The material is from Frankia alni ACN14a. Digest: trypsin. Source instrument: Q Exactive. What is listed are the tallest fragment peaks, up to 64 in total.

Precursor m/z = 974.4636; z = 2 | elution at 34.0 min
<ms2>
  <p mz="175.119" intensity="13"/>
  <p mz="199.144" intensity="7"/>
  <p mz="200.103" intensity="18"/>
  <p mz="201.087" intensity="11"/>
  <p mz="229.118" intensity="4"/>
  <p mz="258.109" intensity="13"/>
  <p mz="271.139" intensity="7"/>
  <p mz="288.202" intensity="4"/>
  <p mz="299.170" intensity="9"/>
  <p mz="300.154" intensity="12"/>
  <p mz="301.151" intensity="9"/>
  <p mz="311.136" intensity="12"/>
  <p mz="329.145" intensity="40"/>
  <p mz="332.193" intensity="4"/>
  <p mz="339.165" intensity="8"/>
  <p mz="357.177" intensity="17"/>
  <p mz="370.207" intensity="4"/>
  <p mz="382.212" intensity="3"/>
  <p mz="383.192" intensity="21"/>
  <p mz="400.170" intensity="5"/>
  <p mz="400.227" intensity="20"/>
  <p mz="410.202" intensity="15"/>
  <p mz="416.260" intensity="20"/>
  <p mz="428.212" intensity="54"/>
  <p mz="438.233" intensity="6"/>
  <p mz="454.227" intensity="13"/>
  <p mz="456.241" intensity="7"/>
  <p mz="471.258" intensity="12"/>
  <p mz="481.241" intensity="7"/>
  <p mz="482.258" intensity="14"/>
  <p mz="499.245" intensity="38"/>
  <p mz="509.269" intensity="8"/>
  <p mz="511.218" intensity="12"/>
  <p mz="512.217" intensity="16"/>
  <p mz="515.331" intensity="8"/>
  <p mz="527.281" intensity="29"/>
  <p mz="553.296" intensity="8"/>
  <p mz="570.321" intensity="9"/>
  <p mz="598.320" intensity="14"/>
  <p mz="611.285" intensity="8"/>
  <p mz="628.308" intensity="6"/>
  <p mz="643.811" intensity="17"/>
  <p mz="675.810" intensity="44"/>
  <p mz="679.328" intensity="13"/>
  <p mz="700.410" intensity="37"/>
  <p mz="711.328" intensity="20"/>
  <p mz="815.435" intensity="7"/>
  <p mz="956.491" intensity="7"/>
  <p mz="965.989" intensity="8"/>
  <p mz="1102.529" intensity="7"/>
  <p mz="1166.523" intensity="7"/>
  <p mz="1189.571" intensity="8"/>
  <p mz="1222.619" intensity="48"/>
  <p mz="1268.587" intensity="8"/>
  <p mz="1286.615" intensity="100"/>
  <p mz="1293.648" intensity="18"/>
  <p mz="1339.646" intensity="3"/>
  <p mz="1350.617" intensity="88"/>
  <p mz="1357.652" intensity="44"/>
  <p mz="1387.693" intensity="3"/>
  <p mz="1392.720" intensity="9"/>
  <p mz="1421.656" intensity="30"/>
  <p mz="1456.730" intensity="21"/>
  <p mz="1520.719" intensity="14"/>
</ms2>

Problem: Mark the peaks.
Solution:
175.119 y1 +R
288.202 y2 +I
416.260 y4 +GA
515.331 y5 +V
700.410 y7 +GQ
815.435 y8 +D
1166.523 y11 +GM(+15.99)M(+15.99)
1350.617 y13 +PS
675.810 y13^2
1421.656 y14 +A
711.328 y14^2
1520.719 y15 +V
200.103 b3 +AGA
329.145 b4 +E
428.212 b5 +V
527.281 b6 +V
598.320 b7 +A
1102.529 y11-CH4SO
1286.615 y13-CH4SO
643.811 y13-CH4SO^2
1357.652 y14-CH4SO
679.328 y14-CH4SO^2
311.136 b4-H2O
410.202 b5-H2O
509.269 b6-H2O
301.151 a4
570.321 a7
199.144 int. VV
201.087 int. AE
229.118 int. EV
258.109 int. GAE
300.154 int. AEV
357.177 int. GAEV

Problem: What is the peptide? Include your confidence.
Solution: AGAEVVAPSGM(+15.99)M(+15.99)DGQVGAIR, probability 0.99

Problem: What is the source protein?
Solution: Delta-aminolevulinic acid dehydratase (hemB, Q0RS14), residues 139 to 158.